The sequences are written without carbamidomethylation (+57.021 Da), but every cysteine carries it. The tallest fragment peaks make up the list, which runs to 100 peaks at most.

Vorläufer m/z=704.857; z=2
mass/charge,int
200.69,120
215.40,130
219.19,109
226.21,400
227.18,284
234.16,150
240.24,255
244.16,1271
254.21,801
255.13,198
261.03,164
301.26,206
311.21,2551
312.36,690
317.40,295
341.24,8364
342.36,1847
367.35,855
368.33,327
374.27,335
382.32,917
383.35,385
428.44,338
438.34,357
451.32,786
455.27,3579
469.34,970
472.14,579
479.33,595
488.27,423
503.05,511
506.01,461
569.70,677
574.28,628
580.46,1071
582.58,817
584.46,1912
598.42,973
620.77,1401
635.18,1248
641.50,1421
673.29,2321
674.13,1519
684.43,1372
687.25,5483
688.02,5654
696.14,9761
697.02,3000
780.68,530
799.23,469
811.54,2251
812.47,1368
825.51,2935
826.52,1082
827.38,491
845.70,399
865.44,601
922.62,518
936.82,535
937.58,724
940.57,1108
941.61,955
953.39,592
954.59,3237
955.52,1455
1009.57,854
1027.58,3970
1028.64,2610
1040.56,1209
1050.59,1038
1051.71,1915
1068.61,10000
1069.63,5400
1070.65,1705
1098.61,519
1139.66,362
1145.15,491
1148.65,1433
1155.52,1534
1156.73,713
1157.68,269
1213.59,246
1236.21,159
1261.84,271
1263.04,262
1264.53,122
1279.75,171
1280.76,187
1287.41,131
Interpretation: [Delta:H(2)C(2)]-GGIGASENLENPPK, probability 85%
Monoisotopic mass: 1407.6994 Da | Bond coverage: 10 of 13 | Protein match: Protein transport protein Sec16A (SEC16A, O15027) | Residues: 783-796 | Measured neutral mass: 1407.699 Da | Order taken from the database: G1-G2, N8-L9, P13-K14
Peaks accounted for: y2 244.16, b3 254.21, b4 311.21, y3 341.24, b5 382.32, y4-NH3 438.34, b6-H2O 451.32, y4 455.27, b6 469.34, y5 584.46, b7 598.42, y12(2+) 635.18, a8 684.43, parent-H2O(2+) 696.14, y7 811.54, y7 isotope 812.47, b9 825.51, b9 isotope 826.52, y8-H2O 922.62, b10-NH3 937.58, y8 940.57, b10 954.59, b10 isotope 955.52, y9-H2O 1009.57, y9 1027.58, y9 isotope 1028.64, a11 1040.56, b11-H2O 1050.59, b11 1068.61, b11 isotope 1069.63, y10 1098.61, b12-NH3 1148.65, y11 1155.52

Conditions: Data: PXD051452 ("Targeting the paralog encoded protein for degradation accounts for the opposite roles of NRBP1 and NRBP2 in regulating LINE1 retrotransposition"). The sample derives from Homo sapiens. Digestion: trypsin. Fragment tolerance: 0.5 m/z.